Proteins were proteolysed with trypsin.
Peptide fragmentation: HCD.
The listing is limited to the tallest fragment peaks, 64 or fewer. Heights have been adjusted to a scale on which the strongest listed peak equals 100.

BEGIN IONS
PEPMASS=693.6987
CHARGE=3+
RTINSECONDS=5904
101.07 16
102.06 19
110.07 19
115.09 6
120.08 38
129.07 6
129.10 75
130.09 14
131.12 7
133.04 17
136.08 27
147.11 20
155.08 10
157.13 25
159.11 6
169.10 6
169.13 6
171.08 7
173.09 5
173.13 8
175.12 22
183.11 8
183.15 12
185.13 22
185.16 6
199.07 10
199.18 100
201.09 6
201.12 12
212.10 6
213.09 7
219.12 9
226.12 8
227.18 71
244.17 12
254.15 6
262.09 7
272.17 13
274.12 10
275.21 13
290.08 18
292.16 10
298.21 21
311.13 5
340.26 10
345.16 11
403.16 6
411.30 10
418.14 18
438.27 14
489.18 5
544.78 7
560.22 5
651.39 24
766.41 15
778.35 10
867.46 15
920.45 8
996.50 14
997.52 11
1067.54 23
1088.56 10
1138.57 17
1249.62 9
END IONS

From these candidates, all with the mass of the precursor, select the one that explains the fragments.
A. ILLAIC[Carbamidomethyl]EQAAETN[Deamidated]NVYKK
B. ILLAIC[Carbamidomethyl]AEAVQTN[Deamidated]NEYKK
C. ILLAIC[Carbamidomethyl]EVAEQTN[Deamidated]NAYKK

(A)
The number of matched b and y ions is 13 for A, 7 for B and 7 for C.

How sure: 0.90
Alternatives: ILLAIC[Carbamidomethyl]EQAAETNN[Deamidated]VYKK, probability 0.05
Fragment annotation (best match):
- 147.11: y1
- 275.21: y2
- 438.27: y3
- 651.39: y5
- 766.41: y6
- 867.46: y7
- 996.50: y8
- 1067.54: y9
- 1138.57: y10
- 778.35: y13++
- 227.18: b2
- 340.26: b3
- 411.30: b4
- 129.10: y1-H2O
- 130.09: y1-NH3
- 1249.62: y11-NH3
- 199.18: a2
- 157.13: int(LA-CO)
- 173.09: int(AE-CO)
- 185.13: int(LA)
- 201.09: int(AE)
- 262.09: int(C[Carbamidomethyl]E-CO)
- 274.12: int(IC[Carbamidomethyl])
- 290.08: int(C[Carbamidomethyl]E)
- 292.16: int(YK)
- 298.21: int(LLA)
- 345.16: int(AIC[Carbamidomethyl])
- 403.16: int(IC[Carbamidomethyl]E)
- 418.14: int(C[Carbamidomethyl]EQ)
- 489.18: int(C[Carbamidomethyl]EQA)
- 101.07: imm Q
- 102.06: imm E
- 133.04: imm C(cam)
- 136.08: imm Y